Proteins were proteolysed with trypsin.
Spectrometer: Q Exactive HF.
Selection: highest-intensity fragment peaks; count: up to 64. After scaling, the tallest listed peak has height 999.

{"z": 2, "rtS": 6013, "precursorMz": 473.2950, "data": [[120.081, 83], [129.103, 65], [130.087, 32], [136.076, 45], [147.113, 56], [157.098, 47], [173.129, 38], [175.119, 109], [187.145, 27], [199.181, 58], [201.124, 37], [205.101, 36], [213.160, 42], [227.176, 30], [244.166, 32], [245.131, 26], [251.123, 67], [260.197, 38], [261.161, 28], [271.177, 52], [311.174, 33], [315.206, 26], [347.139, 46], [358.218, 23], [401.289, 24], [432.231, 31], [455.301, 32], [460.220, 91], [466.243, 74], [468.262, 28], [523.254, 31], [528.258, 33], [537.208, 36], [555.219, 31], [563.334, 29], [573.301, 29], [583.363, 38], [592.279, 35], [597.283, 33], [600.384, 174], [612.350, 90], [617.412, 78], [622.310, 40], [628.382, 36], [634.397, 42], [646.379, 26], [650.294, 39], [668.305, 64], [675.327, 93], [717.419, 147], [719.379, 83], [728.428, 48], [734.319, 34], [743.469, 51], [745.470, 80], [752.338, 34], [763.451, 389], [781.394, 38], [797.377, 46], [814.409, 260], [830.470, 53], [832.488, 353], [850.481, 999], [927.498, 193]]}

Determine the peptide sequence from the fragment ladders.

The 2+ precursor ion, m/z 473.2950, has neutral mass 944.575 Da.

y ladder, starting at 19.018 for water plus a proton, read from the C-terminus:
y1 147.113: +128.095 = K
y2 260.197: +113.084 = L/I
y? 617.412: +357.215 = an open gap
y? 745.470: +128.058 = Q
y? 832.488: +87.018 = S
Delta (MH+ - last y): 113.09 = L/I

b ions, from the N-terminus, starting at a proton (1.007):
b2 201.124: +200.117 = maybe L/I + S, or T + V; order not shown
b4 460.220: +259.096 = maybe C(+57.02) + V, or M + Q; order not shown
b5 573.301: +113.081 = L/I
Difference between MH+ less water and the last b ion: 354.27 = an open gap

Across the two ladders, b 460.220 to the complement of y 617.412: 131.04 = M
Across the two ladders, b 573.301 to the complement of y 260.197: 113.09 = L/I

The matched peptide is LSQMLIIK, calculated mass 944.573 Da. Caveat: nothing in these steps tells L from I.

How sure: 0.99
Explained peaks:
y1	147.11
y2	260.20
y5	617.41
y6	745.47
y7	832.49
b2	201.12
b4	460.22
b5	573.30
y1-H2O	129.10
y1-NH3	130.09
y5-NH3	600.38
y6-NH3	728.43
b3-H2O	311.17
a2	173.13
a4	432.23
int. SQM	347.14
int. MLI	358.22